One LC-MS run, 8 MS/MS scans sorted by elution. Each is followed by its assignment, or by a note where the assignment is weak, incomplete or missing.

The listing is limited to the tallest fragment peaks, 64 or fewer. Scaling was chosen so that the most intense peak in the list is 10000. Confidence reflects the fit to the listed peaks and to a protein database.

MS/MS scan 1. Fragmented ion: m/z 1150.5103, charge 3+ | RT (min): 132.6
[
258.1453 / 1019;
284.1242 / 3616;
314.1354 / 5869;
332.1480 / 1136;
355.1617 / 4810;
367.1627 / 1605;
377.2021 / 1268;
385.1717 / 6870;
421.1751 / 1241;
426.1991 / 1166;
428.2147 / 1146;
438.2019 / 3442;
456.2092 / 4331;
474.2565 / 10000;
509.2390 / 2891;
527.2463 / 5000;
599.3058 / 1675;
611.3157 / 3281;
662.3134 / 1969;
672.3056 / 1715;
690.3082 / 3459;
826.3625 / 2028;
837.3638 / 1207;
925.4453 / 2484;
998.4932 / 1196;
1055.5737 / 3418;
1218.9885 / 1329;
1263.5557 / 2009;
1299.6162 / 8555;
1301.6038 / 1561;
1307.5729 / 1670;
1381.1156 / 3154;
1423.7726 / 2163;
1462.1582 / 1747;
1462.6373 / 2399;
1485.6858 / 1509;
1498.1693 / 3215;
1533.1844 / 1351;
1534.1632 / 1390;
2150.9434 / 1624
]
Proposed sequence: TPDAAAYFSPEQYTATNNWPNYWQHPTEK with a sodium ion in place of a proton (+21.982 Da) (unlocalised) - 40%
Fragment matches:
[
258.1453 / 1019 (y2-18);
284.1242 / 3616 (int PDA);
314.1354 / 5869 (b3);
332.1480 / 1136 (none);
355.1617 / 4810 (int PDAA);
367.1627 / 1605 (b4-18);
377.2021 / 1268 (y3);
385.1717 / 6870 (b4);
421.1751 / 1241 (none);
426.1991 / 1166 (int PDAAA);
428.2147 / 1146 (a5);
438.2019 / 3442 (b5-18);
456.2092 / 4331 (b5);
474.2565 / 10000 (y4);
509.2390 / 2891 (b6-18);
527.2463 / 5000 (b6);
599.3058 / 1675 (none);
611.3157 / 3281 (y5);
662.3134 / 1969 (a7);
672.3056 / 1715 (b7-18);
690.3082 / 3459 (b7);
826.3625 / 2028 (int PNYWQH);
837.3638 / 1207 (b8);
925.4453 / 2484 (y7);
998.4932 / 1196 (none);
1055.5737 / 3418 (none);
1218.9885 / 1329 (none);
1263.5557 / 2009 (y20^2);
1299.6162 / 8555 (y10);
1301.6038 / 1561 (none);
1307.5729 / 1670 (none);
1381.1156 / 3154 (none);
1423.7726 / 2163 (none);
1462.1582 / 1747 (y23^2);
1462.6373 / 2399 (none);
1485.6858 / 1509 (y11);
1498.1693 / 3215 (none);
1533.1844 / 1351 (y25^2);
1534.1632 / 1390 (none);
2150.9434 / 1624 (none)
]

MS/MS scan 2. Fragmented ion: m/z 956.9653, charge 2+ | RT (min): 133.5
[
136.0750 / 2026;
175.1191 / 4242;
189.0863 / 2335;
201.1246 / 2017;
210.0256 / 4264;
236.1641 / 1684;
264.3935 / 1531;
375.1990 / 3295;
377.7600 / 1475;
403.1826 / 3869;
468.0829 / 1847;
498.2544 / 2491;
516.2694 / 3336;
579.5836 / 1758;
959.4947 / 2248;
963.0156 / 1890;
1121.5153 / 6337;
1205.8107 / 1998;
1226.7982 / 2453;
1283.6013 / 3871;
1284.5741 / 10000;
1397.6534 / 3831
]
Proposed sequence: STVDLLYYPLEEN(+0.98)AER - 85%
Calculated mass: 1911.9102 Da
Bond coverage: 7 of 15
Fragment matches:
[
136.0750 / 2026 (immonium Y);
175.1191 / 4242 (y1);
189.0863 / 2335 (b2);
201.1246 / 2017 (int TV);
210.0256 / 4264 (none);
236.1641 / 1684 (none);
264.3935 / 1531 (none);
375.1990 / 3295 (y3);
377.7600 / 1475 (none);
403.1826 / 3869 (b4);
468.0829 / 1847 (none);
498.2544 / 2491 (b5-18);
516.2694 / 3336 (b5);
579.5836 / 1758 (none);
959.4947 / 2248 (none);
963.0156 / 1890 (none);
1121.5153 / 6337 (y9);
1205.8107 / 1998 (none);
1226.7982 / 2453 (none);
1283.6013 / 3871 (none);
1284.5741 / 10000 (y10);
1397.6534 / 3831 (y11)
]

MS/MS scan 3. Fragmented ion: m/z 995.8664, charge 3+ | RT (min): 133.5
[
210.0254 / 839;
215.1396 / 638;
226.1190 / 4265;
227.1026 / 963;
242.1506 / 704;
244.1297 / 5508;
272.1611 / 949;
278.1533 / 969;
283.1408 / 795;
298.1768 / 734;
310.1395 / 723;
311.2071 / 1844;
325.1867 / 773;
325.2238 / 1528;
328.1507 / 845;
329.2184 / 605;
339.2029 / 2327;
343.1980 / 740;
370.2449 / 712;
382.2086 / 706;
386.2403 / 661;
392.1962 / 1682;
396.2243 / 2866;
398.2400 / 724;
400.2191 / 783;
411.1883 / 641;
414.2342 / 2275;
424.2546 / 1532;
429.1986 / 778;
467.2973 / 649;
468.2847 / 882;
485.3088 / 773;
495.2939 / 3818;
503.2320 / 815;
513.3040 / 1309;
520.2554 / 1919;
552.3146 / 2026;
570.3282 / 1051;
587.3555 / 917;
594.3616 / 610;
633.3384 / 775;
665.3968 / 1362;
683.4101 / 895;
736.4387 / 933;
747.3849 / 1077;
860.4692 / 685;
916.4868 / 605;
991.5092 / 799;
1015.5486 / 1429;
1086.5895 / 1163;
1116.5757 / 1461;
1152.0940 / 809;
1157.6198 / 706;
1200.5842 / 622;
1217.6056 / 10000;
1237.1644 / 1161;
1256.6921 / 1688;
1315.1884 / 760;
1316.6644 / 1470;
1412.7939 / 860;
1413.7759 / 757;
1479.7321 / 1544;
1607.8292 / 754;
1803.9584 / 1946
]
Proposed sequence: AATLGVGIAPETTPVKYVPEMLNIQNMK - 99%
Calculated mass: 2984.5715 Da
Bond coverage: 19 of 27
Fragment matches:
[
210.0254 / 839 (none);
215.1396 / 638 (int TL);
226.1190 / 4265 (b3-18);
227.1026 / 963 (int PE);
242.1506 / 704 (int IQ);
244.1297 / 5508 (b3);
272.1611 / 949 (int TLG);
278.1533 / 969 (y2);
283.1408 / 795 (none);
298.1768 / 734 (int TPV);
310.1395 / 723 (int PET-18);
311.2071 / 1844 (none);
325.1867 / 773 (none);
325.2238 / 1528 (int PVK);
328.1507 / 845 (int PET);
329.2184 / 605 (none);
339.2029 / 2327 (b4-18);
343.1980 / 740 (int ATLG);
370.2449 / 712 (none);
382.2086 / 706 (none);
386.2403 / 661 (a5);
392.1962 / 1682 (y3);
396.2243 / 2866 (b5-18);
398.2400 / 724 (none);
400.2191 / 783 (none);
411.1883 / 641 (none);
414.2342 / 2275 (b5);
424.2546 / 1532 (none);
429.1986 / 778 (int PETT);
467.2973 / 649 (none);
468.2847 / 882 (none);
485.3088 / 773 (a6);
495.2939 / 3818 (b6-18);
503.2320 / 815 (y4-17);
513.3040 / 1309 (b6);
520.2554 / 1919 (y4);
552.3146 / 2026 (b7-18);
570.3282 / 1051 (b7);
587.3555 / 917 (int PVKYV);
594.3616 / 610 (none);
633.3384 / 775 (y5);
665.3968 / 1362 (b8-18);
683.4101 / 895 (b8);
736.4387 / 933 (b9-18);
747.3849 / 1077 (y6);
860.4692 / 685 (y7);
916.4868 / 605 (none);
991.5092 / 799 (y8);
1015.5486 / 1429 (none);
1086.5895 / 1163 (none);
1116.5757 / 1461 (y19^2);
1152.0940 / 809 (y20^2);
1157.6198 / 706 (none);
1200.5842 / 622 (y10-17);
1217.6056 / 10000 (y10);
1237.1644 / 1161 (none);
1256.6921 / 1688 (none);
1315.1884 / 760 (y24^2);
1316.6644 / 1470 (y11);
1412.7939 / 860 (none);
1413.7759 / 757 (none);
1479.7321 / 1544 (y12);
1607.8292 / 754 (y13);
1803.9584 / 1946 (y15)
]

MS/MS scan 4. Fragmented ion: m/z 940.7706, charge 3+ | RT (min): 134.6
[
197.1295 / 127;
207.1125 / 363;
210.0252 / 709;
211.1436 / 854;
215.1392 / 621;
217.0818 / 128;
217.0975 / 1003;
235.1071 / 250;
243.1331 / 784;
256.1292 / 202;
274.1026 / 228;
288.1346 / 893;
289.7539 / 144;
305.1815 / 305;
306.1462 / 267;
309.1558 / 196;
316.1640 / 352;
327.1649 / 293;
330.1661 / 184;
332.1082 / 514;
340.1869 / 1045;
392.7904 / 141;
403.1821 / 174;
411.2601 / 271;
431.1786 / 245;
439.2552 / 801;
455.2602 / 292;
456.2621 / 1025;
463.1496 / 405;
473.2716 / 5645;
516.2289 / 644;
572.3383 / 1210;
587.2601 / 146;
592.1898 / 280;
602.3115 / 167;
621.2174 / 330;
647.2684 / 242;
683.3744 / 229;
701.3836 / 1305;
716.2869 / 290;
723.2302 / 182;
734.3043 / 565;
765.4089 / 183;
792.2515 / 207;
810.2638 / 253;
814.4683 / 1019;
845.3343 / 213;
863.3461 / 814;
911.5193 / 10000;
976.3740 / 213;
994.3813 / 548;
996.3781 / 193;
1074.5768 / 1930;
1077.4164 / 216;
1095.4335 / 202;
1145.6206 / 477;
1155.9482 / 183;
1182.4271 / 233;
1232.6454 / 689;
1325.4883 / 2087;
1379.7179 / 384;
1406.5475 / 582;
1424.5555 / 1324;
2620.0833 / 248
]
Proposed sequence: LESGESMEM(+15.99)TDDVFSAYPLEVPASAK selected as M+1 - 90%
Calculated mass: 2818.2565 Da
Bond coverage: 15 of 25
Fragment matches:
[
197.1295 / 127 (int VP);
207.1125 / 363 (int FS-28);
210.0252 / 709 (none);
211.1436 / 854 (int PL);
215.1392 / 621 (a2);
217.0818 / 128 (int ES);
217.0975 / 1003 (int FS-18);
235.1071 / 250 (int FS);
243.1331 / 784 (b2);
256.1292 / 202 (int PAS);
274.1026 / 228 (int ESG);
288.1346 / 893 (int FSA-18);
289.7539 / 144 (none);
305.1815 / 305 (y3);
306.1462 / 267 (int FSA);
309.1558 / 196 (none);
316.1640 / 352 (none);
327.1649 / 293 (int PASA);
330.1661 / 184 (b3);
332.1082 / 514 (int TDD);
340.1869 / 1045 (int PLE);
392.7904 / 141 (none);
403.1821 / 174 (none);
411.2601 / 271 (none);
431.1786 / 245 (int TDDV);
439.2552 / 801 (int PLEV);
455.2602 / 292 (y5-18);
456.2621 / 1025 (y9^2);
463.1496 / 405 (none);
473.2716 / 5645 (y5);
516.2289 / 644 (b5);
572.3383 / 1210 (y6);
587.2601 / 146 (none);
592.1898 / 280 (none);
602.3115 / 167 (none);
621.2174 / 330 (none);
647.2684 / 242 (none);
683.3744 / 229 (y7-18);
701.3836 / 1305 (y7);
716.2869 / 290 (b7-18);
723.2302 / 182 (none);
734.3043 / 565 (b7);
765.4089 / 183 (none);
792.2515 / 207 (none);
810.2638 / 253 (none);
814.4683 / 1019 (y8);
845.3343 / 213 (b8-18);
863.3461 / 814 (b8);
911.5193 / 10000 (y9);
976.3740 / 213 (none);
994.3813 / 548 (none);
996.3781 / 193 (none);
1074.5768 / 1930 (y10);
1077.4164 / 216 (none);
1095.4335 / 202 (none);
1145.6206 / 477 (y11);
1155.9482 / 183 (none);
1182.4271 / 233 (none);
1232.6454 / 689 (y12);
1325.4883 / 2087 (none);
1379.7179 / 384 (y13);
1406.5475 / 582 (none);
1424.5555 / 1324 (none);
2620.0833 / 248 (none)
]

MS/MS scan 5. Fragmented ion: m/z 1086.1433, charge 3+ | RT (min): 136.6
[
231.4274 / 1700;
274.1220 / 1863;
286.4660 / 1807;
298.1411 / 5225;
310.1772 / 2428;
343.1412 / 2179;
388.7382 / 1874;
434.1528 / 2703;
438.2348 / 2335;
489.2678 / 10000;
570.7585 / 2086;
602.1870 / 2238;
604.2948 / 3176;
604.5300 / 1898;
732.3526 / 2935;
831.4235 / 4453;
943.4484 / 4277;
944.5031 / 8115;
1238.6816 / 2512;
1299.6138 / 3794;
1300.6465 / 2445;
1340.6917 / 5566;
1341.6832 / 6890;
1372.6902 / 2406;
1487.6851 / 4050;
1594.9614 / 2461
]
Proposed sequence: LC(+57.02)C(+57.02)IYGM(+15.99)GMQGTFDEAFSN(+0.98)IIVQDPSTGK - 50% / LC(+57.02)C(+57.02)IYGM(+15.99)GMQ(+0.98)GTFDEAFSNIIVQDPSTGK - 15% / LC(+57.02)C(+57.02)IYGMGM(+15.99)QGTFDEAFSNIIVQDPSTGK selected as M+1 - 10% / LC(+57.02)C(+57.02)IYGM(+15.99)GMQGTFDEAFSNIIVQDPSTGK selected as M+1 - 10%
Fragment matches under the best match:
[
231.4274 / 1700 (none);
274.1220 / 1863 (b2);
286.4660 / 1807 (none);
298.1411 / 5225 (none);
310.1772 / 2428 (none);
343.1412 / 2179 (none);
388.7382 / 1874 (none);
434.1528 / 2703 (b3);
438.2348 / 2335 (none);
489.2678 / 10000 (y5);
570.7585 / 2086 (none);
602.1870 / 2238 (none);
604.2948 / 3176 (y6);
604.5300 / 1898 (none);
732.3526 / 2935 (y7);
831.4235 / 4453 (y8);
943.4484 / 4277 (none);
944.5031 / 8115 (y9);
1238.6816 / 2512 (none);
1299.6138 / 3794 (none);
1300.6465 / 2445 (none);
1340.6917 / 5566 (none);
1341.6832 / 6890 (none);
1372.6902 / 2406 (none);
1487.6851 / 4050 (none);
1594.9614 / 2461 (none)
]

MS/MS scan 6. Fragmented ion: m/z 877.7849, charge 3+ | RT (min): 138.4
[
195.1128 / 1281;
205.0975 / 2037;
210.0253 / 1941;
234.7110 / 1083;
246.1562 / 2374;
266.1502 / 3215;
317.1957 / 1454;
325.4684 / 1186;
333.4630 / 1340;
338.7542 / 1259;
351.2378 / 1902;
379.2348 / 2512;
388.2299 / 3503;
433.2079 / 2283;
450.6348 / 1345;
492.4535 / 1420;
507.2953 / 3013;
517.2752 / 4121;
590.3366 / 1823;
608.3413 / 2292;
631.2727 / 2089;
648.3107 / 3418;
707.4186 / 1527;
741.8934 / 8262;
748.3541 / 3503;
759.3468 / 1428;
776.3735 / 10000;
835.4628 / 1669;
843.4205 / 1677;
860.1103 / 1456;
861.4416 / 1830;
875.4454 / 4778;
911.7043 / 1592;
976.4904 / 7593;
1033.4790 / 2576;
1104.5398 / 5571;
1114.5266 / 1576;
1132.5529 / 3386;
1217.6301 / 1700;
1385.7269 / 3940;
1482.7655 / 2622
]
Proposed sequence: GFLDSEVLGDVP(+15.99)PALQTVQMEAAAR selected as M+1 - 80% / GFLDSEVLGDVPP(+15.99)ALQTVQMEAAAR selected as M+1 - 5%
Positional isomers that this scan does not fully resolve.
Fragment matches under the best match:
[
195.1128 / 1281 (none);
205.0975 / 2037 (b2);
210.0253 / 1941 (none);
234.7110 / 1083 (none);
246.1562 / 2374 (y2);
266.1502 / 3215 (none);
317.1957 / 1454 (y3);
325.4684 / 1186 (none);
333.4630 / 1340 (none);
338.7542 / 1259 (none);
351.2378 / 1902 (none);
379.2348 / 2512 (none);
388.2299 / 3503 (y4);
433.2079 / 2283 (b4);
450.6348 / 1345 (none);
492.4535 / 1420 (none);
507.2953 / 3013 (none);
517.2752 / 4121 (y5);
590.3366 / 1823 (none);
608.3413 / 2292 (none);
631.2727 / 2089 (b6-18);
648.3107 / 3418 (y6);
707.4186 / 1527 (none);
741.8934 / 8262 (none);
748.3541 / 3503 (b7);
759.3468 / 1428 (y7-17);
776.3735 / 10000 (y7);
835.4628 / 1669 (none);
843.4205 / 1677 (b8-18);
860.1103 / 1456 (none);
861.4416 / 1830 (b8);
875.4454 / 4778 (y8);
911.7043 / 1592 (none);
976.4904 / 7593 (y9);
1033.4790 / 2576 (b10);
1104.5398 / 5571 (y10);
1114.5266 / 1576 (b11-18);
1132.5529 / 3386 (b11);
1217.6301 / 1700 (y11);
1385.7269 / 3940 (y13);
1482.7655 / 2622 (none)
]

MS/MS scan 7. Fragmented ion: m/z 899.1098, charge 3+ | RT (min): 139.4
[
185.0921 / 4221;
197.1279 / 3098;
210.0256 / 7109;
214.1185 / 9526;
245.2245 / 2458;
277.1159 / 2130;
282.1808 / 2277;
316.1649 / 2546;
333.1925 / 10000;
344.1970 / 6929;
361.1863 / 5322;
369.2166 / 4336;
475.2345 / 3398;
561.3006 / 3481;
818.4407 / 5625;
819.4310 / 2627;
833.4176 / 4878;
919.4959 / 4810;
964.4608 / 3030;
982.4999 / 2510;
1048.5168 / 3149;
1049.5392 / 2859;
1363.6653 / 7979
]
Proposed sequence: VNFEPVFMPALSPSMETGTVVEWK - 90%
Calculated mass: 2694.3073 Da
Bond coverage: 9 of 23
Fragment matches:
[
185.0921 / 4221 (int SP);
197.1279 / 3098 (int PV);
210.0256 / 7109 (none);
214.1185 / 9526 (b2);
245.2245 / 2458 (none);
277.1159 / 2130 (int FE);
282.1808 / 2277 (int PAL);
316.1649 / 2546 (y2-17);
333.1925 / 10000 (y2);
344.1970 / 6929 (int PVF);
361.1863 / 5322 (b3);
369.2166 / 4336 (none);
475.2345 / 3398 (int PVFM);
561.3006 / 3481 (y4);
818.4407 / 5625 (y7);
819.4310 / 2627 (none);
833.4176 / 4878 (b7);
919.4959 / 4810 (y8);
964.4608 / 3030 (b8);
982.4999 / 2510 (none);
1048.5168 / 3149 (none);
1049.5392 / 2859 (none);
1363.6653 / 7979 (y12)
]

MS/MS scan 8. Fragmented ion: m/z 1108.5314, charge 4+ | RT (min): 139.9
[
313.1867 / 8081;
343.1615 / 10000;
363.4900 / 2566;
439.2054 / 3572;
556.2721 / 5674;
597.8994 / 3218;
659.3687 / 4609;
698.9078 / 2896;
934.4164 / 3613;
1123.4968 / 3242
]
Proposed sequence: NVVNELPNPWIDYVTHALPFPDRDAGYPDEYGDIGQWR selected as M+2 - 60%
Fragment matches:
[
313.1867 / 8081 (b3);
343.1615 / 10000 (int VNE);
363.4900 / 2566 (none);
439.2054 / 3572 (none);
556.2721 / 5674 (b5);
597.8994 / 3218 (none);
659.3687 / 4609 (y5);
698.9078 / 2896 (none);
934.4164 / 3613 (none);
1123.4968 / 3242 (y9)
]

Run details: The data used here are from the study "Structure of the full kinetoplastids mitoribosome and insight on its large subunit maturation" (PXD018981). Species listed for the study: Leishmania tarentolae and Trypanosoma cruzi cruzi. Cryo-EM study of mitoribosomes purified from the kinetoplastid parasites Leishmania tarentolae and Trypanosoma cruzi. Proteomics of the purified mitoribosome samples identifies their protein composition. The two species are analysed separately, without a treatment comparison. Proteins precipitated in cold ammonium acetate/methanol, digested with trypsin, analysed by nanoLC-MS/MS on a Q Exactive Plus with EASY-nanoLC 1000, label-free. For digestion, trypsin was used.